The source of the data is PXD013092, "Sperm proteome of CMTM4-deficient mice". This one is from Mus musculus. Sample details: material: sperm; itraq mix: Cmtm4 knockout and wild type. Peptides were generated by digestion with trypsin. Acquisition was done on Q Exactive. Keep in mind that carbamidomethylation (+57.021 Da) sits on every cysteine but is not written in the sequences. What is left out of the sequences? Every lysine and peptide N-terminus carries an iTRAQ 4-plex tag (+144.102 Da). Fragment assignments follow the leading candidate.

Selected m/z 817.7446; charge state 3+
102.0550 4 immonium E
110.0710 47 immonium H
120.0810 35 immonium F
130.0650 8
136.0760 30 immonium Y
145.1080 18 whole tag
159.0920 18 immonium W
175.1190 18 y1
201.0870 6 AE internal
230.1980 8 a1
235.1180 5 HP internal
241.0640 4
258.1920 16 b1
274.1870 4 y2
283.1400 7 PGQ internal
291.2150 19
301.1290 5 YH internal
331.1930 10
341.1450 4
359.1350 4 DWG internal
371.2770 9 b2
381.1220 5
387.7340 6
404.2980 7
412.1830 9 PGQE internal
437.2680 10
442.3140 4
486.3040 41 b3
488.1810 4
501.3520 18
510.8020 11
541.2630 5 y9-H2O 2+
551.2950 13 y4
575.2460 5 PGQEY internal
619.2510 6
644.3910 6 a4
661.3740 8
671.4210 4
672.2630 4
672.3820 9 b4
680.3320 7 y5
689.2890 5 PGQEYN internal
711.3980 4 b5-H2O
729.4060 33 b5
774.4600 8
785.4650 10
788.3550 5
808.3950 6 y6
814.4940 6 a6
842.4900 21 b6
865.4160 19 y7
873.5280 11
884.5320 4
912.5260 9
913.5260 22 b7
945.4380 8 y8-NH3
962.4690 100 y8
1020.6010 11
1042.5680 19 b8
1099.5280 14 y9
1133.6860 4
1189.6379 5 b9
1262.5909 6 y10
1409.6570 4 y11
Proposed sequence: LIDWGLAEFYHPGQEYNVR
Chance of being right: 99%
Precursor mass error: -0.9 ppm
Bond coverage: 17 of 18
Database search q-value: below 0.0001
Organism: Mus musculus
Observed mass: 2450.212 Da
Order not shown by the fragments: Y16-N17